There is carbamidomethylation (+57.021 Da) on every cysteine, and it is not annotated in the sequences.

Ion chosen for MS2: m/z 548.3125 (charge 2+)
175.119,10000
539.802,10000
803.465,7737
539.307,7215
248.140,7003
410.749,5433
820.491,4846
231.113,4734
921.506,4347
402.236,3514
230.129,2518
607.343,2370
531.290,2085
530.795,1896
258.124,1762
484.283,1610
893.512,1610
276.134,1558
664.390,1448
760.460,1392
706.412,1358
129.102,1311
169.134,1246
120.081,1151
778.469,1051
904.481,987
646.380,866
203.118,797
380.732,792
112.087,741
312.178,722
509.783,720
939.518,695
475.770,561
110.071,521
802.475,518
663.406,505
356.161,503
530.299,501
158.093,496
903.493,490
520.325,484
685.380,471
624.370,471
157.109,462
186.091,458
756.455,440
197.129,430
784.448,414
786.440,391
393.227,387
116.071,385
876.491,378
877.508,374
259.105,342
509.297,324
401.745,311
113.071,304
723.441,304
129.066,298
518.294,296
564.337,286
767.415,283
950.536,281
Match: QFPVGRVHR
Certainty: 99%
Modified residues: none
Molecular formula: C49H78N18O11
Error: +0.6 ppm
Precursor neutral mass: 1094.610 Da
Ion assignments:
175.119,10000 = y1
539.802,10000 = parent-NH3++
803.465,7737 = y7-NH3
539.307,7215 = parent-H2O++
248.140,7003 = a2
410.749,5433 = y7++
820.491,4846 = y7
231.113,4734 = ?
921.506,4347 = b8
402.236,3514 = y7-NH3++
230.129,2518 = ?
607.343,2370 = y5-NH3
531.290,2085 = ?
530.795,1896 = ?
258.124,1762 = b2-H2O
484.283,1610 = y8++
893.512,1610 = a8
276.134,1558 = b2
664.390,1448 = ?
760.460,1392 = ?
706.412,1358 = y6-NH3
129.102,1311 = ?
169.134,1246 = internal PV-CO
120.081,1151 = imm. F
778.469,1051 = ?
904.481,987 = b8-NH3
646.380,866 = internal PVGRVH
203.118,797 = ?
380.732,792 = ?
112.087,741 = imm. R-NH3
312.178,722 = y2
509.783,720 = ?
939.518,695 = ?
475.770,561 = y8-NH3++
110.071,521 = imm. H
802.475,518 = ?
663.406,505 = ?
356.161,503 = b3-NH3
530.299,501 = ?
158.093,496 = y1-NH3
903.493,490 = b8-H2O
520.325,484 = ?
685.380,471 = b6
624.370,471 = y5
157.109,462 = y1-H2O
186.091,458 = ?
756.455,440 = a7
197.129,430 = internal PV
784.448,414 = b7
786.440,391 = ?
393.227,387 = ?
116.071,385 = ?
876.491,378 = ?
877.508,374 = ?
259.105,342 = b2-NH3
509.297,324 = ?
401.745,311 = ?
113.071,304 = ?
723.441,304 = y6
129.066,298 = ?
518.294,296 = ?
564.337,286 = ?
767.415,283 = b7-NH3
950.536,281 = y8-NH3

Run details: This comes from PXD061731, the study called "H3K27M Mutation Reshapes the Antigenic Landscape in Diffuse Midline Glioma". The sample comes from Homo sapiens. Sample conditions: strain: BT245; material: cells; genotype: H3K27M mutant (parental); health: diffuse midline glioma, H3K27-altered; treatment: untreated; medium: tumour stem medium; extract: HLA class I immunoprecipitation (W6/32). A protease was not used on the sample before the peptides were measured. Fragmentation was carried out by HCD, with Orbitrap Exploris 480 as the instrument.